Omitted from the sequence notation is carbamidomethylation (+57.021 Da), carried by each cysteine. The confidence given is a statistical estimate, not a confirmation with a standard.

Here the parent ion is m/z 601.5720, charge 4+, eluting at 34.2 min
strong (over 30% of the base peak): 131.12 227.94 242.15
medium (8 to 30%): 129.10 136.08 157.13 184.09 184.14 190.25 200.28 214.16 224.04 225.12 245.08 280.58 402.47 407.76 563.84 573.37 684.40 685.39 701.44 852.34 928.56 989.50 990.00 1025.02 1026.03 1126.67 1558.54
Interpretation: LQIASDENYKDPTNLQGKLQK
Match confidence: strong
Modified residues: none | Monoisotopic mass: 2402.2442 Da | Precursor error: +6.1 ppm | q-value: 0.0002 | Order not fixed by the main ion series: L1-Q2, S5-Y9, K10-D11, P12-T13, G17-K21
Annotation:
129.10  y1-18
136.08  immonium Y
214.16  a2
225.12  b2-17
242.15  b2
245.08  int(DE)
407.76  y7^2+
563.84  y10^2+
573.37  y5
684.40  y6-17
685.39  y12^2+
701.44  y6
928.56  y8
989.50  y17^2+
990.00  y17^2+ 13C
1025.02  y18^2+
1126.67  y10

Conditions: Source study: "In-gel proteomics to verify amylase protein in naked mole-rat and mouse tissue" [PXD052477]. Species listed for the study: Mus musculus and Heterocephalus glaber. Proteins were cut into peptides with trypsin. Recorded with HCD fragmentation (instrument: Orbitrap Exploris 480).